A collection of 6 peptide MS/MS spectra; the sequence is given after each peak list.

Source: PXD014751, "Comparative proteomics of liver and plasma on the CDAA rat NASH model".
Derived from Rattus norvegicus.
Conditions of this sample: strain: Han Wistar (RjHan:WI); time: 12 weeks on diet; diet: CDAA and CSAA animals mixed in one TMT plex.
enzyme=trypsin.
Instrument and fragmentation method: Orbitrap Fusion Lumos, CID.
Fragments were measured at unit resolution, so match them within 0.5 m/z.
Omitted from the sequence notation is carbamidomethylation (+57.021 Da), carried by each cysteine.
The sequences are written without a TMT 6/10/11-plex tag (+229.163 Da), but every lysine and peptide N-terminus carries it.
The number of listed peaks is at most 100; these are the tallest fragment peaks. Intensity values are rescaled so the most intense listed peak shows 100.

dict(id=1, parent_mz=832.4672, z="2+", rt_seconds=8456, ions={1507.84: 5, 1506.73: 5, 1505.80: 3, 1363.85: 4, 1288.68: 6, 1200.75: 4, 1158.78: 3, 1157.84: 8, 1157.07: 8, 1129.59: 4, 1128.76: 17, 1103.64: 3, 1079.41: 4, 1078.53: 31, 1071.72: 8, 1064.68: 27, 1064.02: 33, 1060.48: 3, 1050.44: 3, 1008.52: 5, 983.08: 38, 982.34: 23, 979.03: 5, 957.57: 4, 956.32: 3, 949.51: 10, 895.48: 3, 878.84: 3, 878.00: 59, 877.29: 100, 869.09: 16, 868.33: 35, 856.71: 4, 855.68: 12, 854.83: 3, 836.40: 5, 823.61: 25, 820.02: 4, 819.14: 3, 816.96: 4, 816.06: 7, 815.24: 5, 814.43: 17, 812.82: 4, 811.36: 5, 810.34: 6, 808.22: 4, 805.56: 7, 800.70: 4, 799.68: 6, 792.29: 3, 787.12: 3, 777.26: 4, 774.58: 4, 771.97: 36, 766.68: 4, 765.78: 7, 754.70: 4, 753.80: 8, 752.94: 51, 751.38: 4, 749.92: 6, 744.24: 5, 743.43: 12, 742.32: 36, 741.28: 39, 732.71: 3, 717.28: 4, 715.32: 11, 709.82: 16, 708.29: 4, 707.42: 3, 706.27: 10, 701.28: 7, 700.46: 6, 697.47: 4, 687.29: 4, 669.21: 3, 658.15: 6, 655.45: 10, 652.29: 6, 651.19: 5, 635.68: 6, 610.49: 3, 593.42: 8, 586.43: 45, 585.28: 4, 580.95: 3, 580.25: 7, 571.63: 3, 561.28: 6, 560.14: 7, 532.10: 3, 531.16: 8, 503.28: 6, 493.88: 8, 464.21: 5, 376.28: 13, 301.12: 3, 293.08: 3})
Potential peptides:
  AYENELEPLK: confident
Mass error: -2.2 ppm | Backbone bonds with an ion: 8 of 9
Identified fragments: 301.12 = b1, 376.28 = y1, 464.21 = b2, 586.43 = y3, 593.42 = b3, 697.47 = y4-H2O, 715.32 = y4, 823.61 = precursor-H2O++, 836.40 = b5, 949.51 = b6, 957.57 = y6, 1060.48 = b7-H2O, 1071.72 = y7, 1078.53 = b7, 1079.41 = b7 isotope, 1200.75 = y8, 1288.68 = b9

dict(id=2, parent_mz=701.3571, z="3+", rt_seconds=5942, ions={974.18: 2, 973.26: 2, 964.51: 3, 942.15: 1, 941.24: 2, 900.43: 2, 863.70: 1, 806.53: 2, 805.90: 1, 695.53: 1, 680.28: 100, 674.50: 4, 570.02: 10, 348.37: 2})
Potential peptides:
  M[+15.9949]DATANDITNDRYK: fairly confident
Mass error: -1.0 ppm | Backbone bonds with an ion: 2 of 13
Identified fragments: 348.37 = y3++, 570.02 = y7++, 964.51 = b7

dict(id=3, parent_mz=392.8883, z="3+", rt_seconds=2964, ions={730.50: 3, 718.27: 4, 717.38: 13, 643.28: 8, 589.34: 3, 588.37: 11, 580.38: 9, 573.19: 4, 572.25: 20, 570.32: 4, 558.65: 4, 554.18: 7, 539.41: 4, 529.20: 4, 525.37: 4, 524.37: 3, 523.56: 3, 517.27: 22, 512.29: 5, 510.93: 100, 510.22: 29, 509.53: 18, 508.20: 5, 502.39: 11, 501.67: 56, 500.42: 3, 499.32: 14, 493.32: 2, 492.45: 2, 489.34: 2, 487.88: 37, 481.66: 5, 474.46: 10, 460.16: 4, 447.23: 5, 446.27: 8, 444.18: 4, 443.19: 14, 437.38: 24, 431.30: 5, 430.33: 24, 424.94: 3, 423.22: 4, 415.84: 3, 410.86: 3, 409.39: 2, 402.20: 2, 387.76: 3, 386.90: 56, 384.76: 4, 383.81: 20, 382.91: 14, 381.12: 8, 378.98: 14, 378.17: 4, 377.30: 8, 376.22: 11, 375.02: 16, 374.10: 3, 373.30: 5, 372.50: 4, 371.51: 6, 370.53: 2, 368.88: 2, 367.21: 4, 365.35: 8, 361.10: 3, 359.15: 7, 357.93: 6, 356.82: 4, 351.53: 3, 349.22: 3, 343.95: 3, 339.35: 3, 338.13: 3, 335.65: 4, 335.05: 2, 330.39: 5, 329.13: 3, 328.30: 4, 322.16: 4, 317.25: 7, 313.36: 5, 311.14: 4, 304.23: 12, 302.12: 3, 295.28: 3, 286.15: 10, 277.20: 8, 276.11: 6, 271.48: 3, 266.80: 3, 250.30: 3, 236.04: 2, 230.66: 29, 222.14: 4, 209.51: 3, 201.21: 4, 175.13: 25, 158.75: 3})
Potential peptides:
  SLSAERER: confident
Mass error: -2.6 ppm | Backbone bonds with an ion: 7 of 7
Identified fragments: 175.13 = y1, 230.66 = y3++, 304.23 = y2, 317.25 = b1, 365.35 = y6-H2O++, 386.90 = precursor-H2O+++, 430.33 = b2, 431.30 = b2 isotope, 437.38 = b6++, 489.34 = a3, 499.32 = b3-H2O, 500.42 = b3-H2O isotope, 501.67 = b7++, 517.27 = b3, 572.25 = y4-NH3, 573.19 = y4-NH3 isotope, 588.37 = b4, 643.28 = y5-NH3, 717.38 = b5, 718.27 = b5 isotope

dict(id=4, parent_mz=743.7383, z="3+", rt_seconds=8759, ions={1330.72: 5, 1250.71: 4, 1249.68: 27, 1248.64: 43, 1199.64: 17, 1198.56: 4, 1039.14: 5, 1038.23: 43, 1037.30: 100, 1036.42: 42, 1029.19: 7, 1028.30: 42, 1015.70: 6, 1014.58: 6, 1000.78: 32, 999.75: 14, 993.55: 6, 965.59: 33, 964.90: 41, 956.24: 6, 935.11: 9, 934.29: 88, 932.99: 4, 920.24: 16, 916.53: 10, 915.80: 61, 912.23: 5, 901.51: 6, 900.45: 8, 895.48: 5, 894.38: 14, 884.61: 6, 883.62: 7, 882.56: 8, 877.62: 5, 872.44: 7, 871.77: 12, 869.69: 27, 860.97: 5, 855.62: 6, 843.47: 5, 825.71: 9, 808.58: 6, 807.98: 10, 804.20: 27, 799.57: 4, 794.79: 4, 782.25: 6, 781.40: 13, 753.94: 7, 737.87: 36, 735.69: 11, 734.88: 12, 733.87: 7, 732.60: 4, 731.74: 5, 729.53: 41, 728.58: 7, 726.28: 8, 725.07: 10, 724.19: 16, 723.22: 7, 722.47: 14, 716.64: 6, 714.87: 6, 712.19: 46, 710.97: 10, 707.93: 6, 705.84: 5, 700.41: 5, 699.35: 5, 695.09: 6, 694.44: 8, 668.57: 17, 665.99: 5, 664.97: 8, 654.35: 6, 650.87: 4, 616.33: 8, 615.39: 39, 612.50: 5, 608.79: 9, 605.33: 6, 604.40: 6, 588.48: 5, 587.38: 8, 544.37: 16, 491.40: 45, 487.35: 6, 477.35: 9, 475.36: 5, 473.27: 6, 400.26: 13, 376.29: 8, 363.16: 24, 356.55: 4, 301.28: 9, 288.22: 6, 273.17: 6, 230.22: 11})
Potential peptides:
  AVSGAPLRPGTVLGTMEMGR: confident
Mass error: -1.9 ppm | Backbone bonds with an ion: 15 of 19
Identified fragments: 273.17 = a1, 301.28 = b1, 363.16 = y3, 400.26 = b2, 487.35 = b3, 491.40 = b8++, 544.37 = b4, 587.38 = a5, 615.39 = b5, 616.33 = b5 isotope, 668.57 = b12++, 694.44 = b6-H2O, 724.19 = y6, 737.87 = precursor-H2O+++, 781.40 = y7, 782.25 = y7 isotope, 804.20 = b15++, 807.98 = y15++, 843.47 = y16++, 869.69 = b16++, 871.77 = y17++, 894.38 = y8, 895.48 = y8 isotope, 915.80 = y18++, 934.29 = b17++, 964.90 = y19++, 993.55 = y9, 999.75 = b18++, 1028.30 = b19++, 1248.64 = y12, 1249.68 = y12 isotope

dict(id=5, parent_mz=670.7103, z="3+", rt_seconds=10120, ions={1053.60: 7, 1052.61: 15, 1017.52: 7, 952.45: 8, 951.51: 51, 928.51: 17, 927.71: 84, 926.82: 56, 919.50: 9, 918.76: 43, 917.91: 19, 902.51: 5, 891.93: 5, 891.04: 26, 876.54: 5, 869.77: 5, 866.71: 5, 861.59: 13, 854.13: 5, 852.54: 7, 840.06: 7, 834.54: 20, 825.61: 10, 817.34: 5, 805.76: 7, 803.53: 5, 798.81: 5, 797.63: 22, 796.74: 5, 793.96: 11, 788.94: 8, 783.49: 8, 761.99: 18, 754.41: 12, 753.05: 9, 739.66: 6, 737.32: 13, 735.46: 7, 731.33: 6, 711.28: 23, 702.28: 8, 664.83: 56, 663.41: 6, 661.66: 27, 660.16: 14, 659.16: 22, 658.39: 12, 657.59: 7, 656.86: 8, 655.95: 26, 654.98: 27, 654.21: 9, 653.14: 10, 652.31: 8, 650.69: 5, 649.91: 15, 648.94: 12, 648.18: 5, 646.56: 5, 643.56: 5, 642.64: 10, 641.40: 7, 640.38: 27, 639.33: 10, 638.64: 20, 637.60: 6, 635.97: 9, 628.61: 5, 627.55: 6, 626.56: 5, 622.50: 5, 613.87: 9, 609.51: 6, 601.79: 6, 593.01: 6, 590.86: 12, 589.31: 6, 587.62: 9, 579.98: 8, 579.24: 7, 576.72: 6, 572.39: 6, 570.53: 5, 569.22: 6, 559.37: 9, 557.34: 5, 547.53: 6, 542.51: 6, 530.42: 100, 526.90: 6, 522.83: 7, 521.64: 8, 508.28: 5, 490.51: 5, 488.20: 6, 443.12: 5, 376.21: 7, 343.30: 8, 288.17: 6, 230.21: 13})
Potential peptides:
  LCSFVDKLTAQNR: confident
Mass error: -2.1 ppm | Backbone bonds with an ion: 10 of 12
Identified fragments: 343.30 = b1, 488.20 = y4, 530.42 = y7++, 589.31 = y5, 654.98 = b7++, 664.83 = precursor-H2O+++, 711.28 = y10++ or b8++, 737.32 = b4, 753.05 = b9-H2O++, 754.41 = y11++, 761.99 = b9++, 797.63 = b10++, 834.54 = y12++, 861.59 = b11++, 918.76 = b12++, 951.51 = b6, 952.45 = b6 isotope

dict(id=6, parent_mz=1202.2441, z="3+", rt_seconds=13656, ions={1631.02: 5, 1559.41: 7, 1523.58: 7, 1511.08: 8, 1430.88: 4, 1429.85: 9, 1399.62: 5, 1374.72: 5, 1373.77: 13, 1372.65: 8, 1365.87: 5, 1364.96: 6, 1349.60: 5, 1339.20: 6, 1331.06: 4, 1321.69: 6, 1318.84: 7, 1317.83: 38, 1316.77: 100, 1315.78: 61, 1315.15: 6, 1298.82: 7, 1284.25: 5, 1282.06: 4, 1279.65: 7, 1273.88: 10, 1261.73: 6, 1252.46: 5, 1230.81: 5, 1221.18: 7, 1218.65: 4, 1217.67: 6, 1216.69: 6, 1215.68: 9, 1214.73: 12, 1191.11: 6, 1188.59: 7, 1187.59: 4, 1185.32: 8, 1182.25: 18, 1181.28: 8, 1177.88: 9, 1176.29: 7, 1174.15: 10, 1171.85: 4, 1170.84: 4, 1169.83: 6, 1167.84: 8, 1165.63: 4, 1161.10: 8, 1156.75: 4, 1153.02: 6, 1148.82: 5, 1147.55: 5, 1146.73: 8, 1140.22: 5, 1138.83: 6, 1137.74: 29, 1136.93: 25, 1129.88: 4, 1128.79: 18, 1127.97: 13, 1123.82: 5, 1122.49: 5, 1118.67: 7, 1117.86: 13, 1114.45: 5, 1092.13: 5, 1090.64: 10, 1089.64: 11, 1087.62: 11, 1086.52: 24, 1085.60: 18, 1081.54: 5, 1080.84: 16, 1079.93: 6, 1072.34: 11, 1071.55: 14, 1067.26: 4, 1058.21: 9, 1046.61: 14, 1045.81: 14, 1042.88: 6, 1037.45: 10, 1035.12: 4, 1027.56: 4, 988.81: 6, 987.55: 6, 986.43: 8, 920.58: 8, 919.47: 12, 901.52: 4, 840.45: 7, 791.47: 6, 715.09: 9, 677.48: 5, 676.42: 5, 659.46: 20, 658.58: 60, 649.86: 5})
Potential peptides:
  STYEEFVEGTGSLDEDTSLPEGLQDWNK: confident
Mass error: -1.2 ppm | Backbone bonds with an ion: 12 of 27
Identified fragments: 658.58 = y9++, 676.42 = y3, 715.09 = y10++, 791.47 = y4, 901.52 = y5-H2O, 919.47 = y5, 920.58 = y5 isotope, 986.43 = b6, 987.55 = b6 isotope, 1045.81 = b17++, 1071.55 = y7-H2O, 1085.60 = b7, 1089.64 = y7, 1185.32 = b20-H2O++, 1214.73 = b8, 1215.68 = b8 isotope, 1315.78 = y9, 1372.65 = b10, 1429.85 = b11, 1430.88 = b11 isotope